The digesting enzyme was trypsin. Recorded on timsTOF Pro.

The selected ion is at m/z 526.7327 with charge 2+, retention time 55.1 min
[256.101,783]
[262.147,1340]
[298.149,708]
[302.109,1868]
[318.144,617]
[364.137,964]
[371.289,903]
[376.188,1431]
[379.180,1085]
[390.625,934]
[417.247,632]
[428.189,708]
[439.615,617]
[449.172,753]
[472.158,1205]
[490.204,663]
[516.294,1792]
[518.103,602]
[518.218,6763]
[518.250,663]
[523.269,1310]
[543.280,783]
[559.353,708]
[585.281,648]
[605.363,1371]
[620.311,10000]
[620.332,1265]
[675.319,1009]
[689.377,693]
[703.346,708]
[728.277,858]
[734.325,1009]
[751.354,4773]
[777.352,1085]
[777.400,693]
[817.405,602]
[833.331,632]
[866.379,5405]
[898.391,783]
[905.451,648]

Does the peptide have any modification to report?
None.

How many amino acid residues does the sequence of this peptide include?
Peptide length = 8 residues.

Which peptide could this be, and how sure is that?
WDMPFNSR
Confidence: confident

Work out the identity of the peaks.
262.147 y2, 302.109 b2, 376.188 y3, 518.218 p-NH3 2+, 523.269 y4, 620.311 y5, 734.325 y6-NH3, 751.354 y6, 866.379 y7

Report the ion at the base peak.
The signal at m/z 620.311 is annotated y5: the last 5 residues (PFNSR), charge 1+.

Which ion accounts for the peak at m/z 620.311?
Identity of m/z 620.311: y5 - the last 5 residues (PFNSR), charge 1+.

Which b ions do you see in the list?
b2.